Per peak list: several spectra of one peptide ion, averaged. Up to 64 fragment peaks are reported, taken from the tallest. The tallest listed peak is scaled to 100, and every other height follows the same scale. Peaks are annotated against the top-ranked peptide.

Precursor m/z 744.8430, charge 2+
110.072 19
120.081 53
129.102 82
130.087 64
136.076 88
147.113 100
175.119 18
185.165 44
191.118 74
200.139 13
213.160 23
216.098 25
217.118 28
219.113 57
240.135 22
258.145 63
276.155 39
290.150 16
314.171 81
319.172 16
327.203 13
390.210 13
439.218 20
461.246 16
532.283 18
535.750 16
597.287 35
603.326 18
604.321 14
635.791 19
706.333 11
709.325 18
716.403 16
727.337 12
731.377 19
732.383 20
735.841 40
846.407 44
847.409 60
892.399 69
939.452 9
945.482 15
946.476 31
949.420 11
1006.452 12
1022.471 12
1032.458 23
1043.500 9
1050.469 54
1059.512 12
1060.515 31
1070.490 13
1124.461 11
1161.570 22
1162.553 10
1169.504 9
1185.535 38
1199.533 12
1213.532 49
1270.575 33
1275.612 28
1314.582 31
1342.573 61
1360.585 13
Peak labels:
imm(F)	120.081
y1-18	129.102
y1-17	130.087
imm(Y)	136.076
y1	147.113
a2	191.118
b2	219.113
y2-18	258.145
y2	276.155
b3	290.150
y3	439.218
y9^2	535.750
y5	597.287
y11^2	635.791
b6	706.333
y12^2	709.325
prec-18^2	735.841
b8	892.399
y8	939.452
b9	949.420
a10	1022.471
b10-18	1032.458
b10	1050.469
y9	1070.490
a11	1185.535
y10	1199.533
b11	1213.532
y11	1270.575
a12	1314.582
b12	1342.573
Candidate sequences:
  AFAEMRADGTYEK: 99%
Monoisotopic mass: 1487.6715 Da
Share of listed intensity explained: 62%
Cleavages seen: 11 of 12
Protein: Histidine-binding periplasmic protein (hisJ, P0AEU0)
Order taken from the database: A7-D8

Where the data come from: The sample derives from Escherichia coli. Fragmentation: HCD.